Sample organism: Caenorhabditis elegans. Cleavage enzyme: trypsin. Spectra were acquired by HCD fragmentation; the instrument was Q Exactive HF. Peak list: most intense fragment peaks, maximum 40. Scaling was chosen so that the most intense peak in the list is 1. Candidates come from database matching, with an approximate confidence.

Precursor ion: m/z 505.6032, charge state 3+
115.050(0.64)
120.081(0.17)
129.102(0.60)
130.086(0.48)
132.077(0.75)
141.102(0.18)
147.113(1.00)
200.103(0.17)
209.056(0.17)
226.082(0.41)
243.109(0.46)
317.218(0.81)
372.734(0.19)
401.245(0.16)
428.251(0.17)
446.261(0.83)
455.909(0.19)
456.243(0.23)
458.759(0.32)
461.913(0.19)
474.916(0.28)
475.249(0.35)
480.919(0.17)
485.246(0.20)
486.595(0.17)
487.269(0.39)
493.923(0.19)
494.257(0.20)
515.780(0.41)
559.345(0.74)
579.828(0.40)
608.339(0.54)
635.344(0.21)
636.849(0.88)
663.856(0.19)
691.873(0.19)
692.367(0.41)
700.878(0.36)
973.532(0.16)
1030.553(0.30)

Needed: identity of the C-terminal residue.
K (lysine).

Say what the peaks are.
y1 +K 147.11, y3 +GI 317.22, y4 +E 446.26, y5 +L 559.35, y6++ +K[+114.0429] 401.25, y7++ +D 458.76, y8 +G 973.53, y8++ 487.27, y9 +G 1030.55, y9++ 515.78, y10++ +K[+114.0429] 636.85, y11++ +Q 700.88, b2 +NQ 243.11, b3 +K[+114.0429] 485.25, y1-H2O 129.10, y1-NH3 130.09, y4-H2O 428.25, y11-H2O++ 691.87, y11-NH3++ 692.37, b2-NH3 226.08, int. GG 115.05

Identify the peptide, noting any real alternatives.
NQK[+114.0429]GGDK[+114.0429]LEGIK
Chance of being right: 90%